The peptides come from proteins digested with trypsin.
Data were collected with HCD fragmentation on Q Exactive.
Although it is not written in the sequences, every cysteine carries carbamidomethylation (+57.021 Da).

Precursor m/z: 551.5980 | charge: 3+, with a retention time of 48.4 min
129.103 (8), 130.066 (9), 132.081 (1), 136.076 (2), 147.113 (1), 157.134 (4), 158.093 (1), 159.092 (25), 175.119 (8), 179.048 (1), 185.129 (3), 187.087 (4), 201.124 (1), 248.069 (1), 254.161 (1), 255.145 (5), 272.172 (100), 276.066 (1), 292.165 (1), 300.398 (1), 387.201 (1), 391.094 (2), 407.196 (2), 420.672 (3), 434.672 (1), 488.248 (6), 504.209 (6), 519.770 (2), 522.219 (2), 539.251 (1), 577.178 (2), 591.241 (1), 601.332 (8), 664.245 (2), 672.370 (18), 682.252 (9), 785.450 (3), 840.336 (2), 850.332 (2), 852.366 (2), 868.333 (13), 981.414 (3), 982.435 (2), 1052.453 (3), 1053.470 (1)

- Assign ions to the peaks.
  {"y1 +R": 175.119, "y2 +P": 272.172, "y3 +D": 387.201, "y4 +T": 488.248, "y5 +L": 601.332, "y6 +A": 672.370, "y7 +L": 785.450, "b2 +KY": 292.165, "b3 +D": 407.196, "b4 +N[+0.9840]": 522.219, "b5 +C": 682.252, "b6 +W": 868.333, "b6²⁺": 434.672, "b7 +L": 981.414, "b8 +A": 1052.453, "y1-NH3": 158.093, "y2-H2O": 254.161, "y2-NH3": 255.145, "b4-H2O": 504.209, "b5-H2O": 664.245, "a6": 840.336, "internal LA-CO": 157.134, "internal LA": 185.129, "internal N[+0.9840]C-CO": 248.069, "internal N[+0.9840]C": 276.066, "internal DN[+0.9840]C": 391.094, "Imm-Y": 136.076, "Imm-W": 159.092}

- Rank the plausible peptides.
  KYDN[+0.9840]CWLALTDPR
Probability: 0.99

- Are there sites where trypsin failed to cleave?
  1; cleavage was missed after K1.

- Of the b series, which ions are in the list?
  b2, b3, b4, b5, b6, b7 and b8.